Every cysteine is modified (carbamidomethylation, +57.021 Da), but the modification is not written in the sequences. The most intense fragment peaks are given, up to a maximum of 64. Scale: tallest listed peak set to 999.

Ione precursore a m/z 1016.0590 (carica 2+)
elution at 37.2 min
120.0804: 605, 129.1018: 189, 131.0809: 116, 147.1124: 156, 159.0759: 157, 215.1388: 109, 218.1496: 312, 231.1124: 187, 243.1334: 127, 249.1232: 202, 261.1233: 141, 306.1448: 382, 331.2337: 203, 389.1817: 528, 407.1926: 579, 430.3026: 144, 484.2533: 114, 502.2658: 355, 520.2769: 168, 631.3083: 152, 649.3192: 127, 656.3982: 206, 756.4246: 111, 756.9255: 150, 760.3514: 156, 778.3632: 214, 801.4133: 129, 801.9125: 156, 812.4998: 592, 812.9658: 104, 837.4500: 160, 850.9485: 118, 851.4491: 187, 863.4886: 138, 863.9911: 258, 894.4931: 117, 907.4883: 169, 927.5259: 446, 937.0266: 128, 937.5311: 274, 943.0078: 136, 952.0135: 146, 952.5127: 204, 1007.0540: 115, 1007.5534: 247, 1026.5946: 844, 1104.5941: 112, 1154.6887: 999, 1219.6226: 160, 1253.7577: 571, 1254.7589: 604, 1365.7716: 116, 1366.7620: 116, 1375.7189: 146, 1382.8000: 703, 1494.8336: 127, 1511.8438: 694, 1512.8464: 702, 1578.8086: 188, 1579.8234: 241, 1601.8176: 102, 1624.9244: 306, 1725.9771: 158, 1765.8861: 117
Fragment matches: y1 +K 147.1124; y2 +A 218.1496; y3 +I 331.2337; y4 +V 430.3026; y6 +PE 656.3982; y7 +R 812.4998; y8 +D 927.5259; y9 +V 1026.5946; y10 +K 1154.6887; y11 +V 1253.7577; y12 +E 1382.8000; y13 +E 1511.8438; y13^2+ 756.4246; y14 +L 1624.9244; y14^2+ 812.9658; y15 +T 1725.9771; y15^2+ 863.4886; y16^2+ +F 937.0266; b2 +SA 159.0759; b3 +F 306.1448; b4 +T 407.1926; b5 +L 520.2769; b6 +E 649.3192; b7 +E 778.3632; b10 +VKV 1104.5941; b11 +D 1219.6226; b12 +R 1375.7189; b14 +PE 1601.8176; b14^2+ 801.4133; b15^2+ +V 850.9485; b16^2+ +I 907.4883; b17^2+ +A 943.0078; y1-H2O 129.1018; y12-NH3 1365.7716; b4-H2O 389.1817; b5-H2O 502.2658; b6-H2O 631.3083; b7-H2O 760.3514; a2 131.0809; parent-H2O^2+ 1007.0540; parent-NH3^2+ 1007.5534; int TL 215.1388; int FT-H2O 231.1124; int LE 243.1334; int FT 249.1232; F immonium 120.0804; y13^2+ M+1 756.9255; b14^2+ M+1 801.9125; b15^2+ M+1 851.4491; y15^2+ M+1 863.9911; y16^2+ M+1 937.5311; y11 M+1 1254.7589; y13 M+1 1512.8464
Peptide candidates:
1. SAFTLEEVKVDRPEVIAK [almost certain]
Elemental formula: C91H151N23O29; Calculated monoisotopic mass: 2030.1048 Da; Mass error: -0.7 ppm; Cleavages seen: 15 of 17; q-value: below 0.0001; Measured neutral mass: 2030.103 Da; Order taken from the database: S1-A2, P13-E14

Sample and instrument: The sample analysed here came from Prevotella intermedia ATCC 25611 = DSM 20706. Sample conditions: strain: ATCC 25611. The proteins were cleaved with trypsin. Recorded on Orbitrap Fusion Lumos.